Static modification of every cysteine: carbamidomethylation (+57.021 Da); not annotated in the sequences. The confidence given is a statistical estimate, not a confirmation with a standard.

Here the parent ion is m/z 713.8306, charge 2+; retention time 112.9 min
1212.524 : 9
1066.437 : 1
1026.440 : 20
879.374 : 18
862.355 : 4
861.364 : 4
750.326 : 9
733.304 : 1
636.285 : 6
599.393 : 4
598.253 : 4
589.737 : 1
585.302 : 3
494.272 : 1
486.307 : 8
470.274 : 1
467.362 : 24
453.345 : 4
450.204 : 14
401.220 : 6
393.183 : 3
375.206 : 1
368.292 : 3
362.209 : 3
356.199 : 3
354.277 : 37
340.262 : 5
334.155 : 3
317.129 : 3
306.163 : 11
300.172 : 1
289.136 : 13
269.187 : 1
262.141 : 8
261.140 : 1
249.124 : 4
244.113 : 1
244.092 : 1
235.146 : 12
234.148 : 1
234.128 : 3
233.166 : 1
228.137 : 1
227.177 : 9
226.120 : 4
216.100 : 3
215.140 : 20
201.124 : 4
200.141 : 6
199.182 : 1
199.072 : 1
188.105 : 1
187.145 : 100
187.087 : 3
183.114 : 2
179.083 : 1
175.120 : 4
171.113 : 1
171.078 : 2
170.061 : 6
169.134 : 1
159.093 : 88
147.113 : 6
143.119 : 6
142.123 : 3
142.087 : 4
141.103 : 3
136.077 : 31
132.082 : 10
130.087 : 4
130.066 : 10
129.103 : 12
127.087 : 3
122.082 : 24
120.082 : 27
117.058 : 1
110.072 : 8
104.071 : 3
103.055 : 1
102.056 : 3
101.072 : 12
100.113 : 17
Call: TLWFENWGMDK (confidence 0.99)
PTMs: none | Elemental formula: C67H91N15O18S | Precursor mass error: +5.6 ppm | Backbone bonds with an ion: 9 of 10 | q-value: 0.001 | Protein: Hemelipoglycoprotein, putative (IscW_ISCW021709, B7Q406) | Taxon: Ixodes scapularis | Neutral mass: 1425.647 Da | Termini: one end was not made by the enzyme
What each peak is:
187.145,a_2
159.093,Imm-W
120.082,Imm-F
1026.440,y_8
215.140,b_2
879.374,y_7
450.204,y_4
129.103,y_1-H2O
306.163,int(WF-CO)
1212.524,y_9
750.326,y_6
262.141,y_2
636.285,y_5
401.220,b_3
147.113,y_1
130.087,y_1-NH3
861.364,y_7-H2O
598.253,y_9-NH3^2
393.183,y_3
102.056,Imm-E
334.155,int(WF)
216.100,int(EN-CO)
300.172,int(LW)
244.092,int(EN)
733.304,y_6-NH3

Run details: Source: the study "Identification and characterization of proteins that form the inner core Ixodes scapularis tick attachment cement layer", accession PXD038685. The study covers Ixodes scapularis and Oryctolagus cuniculus. Proteolytic enzyme: trypsin. Data were collected on Q Exactive HF.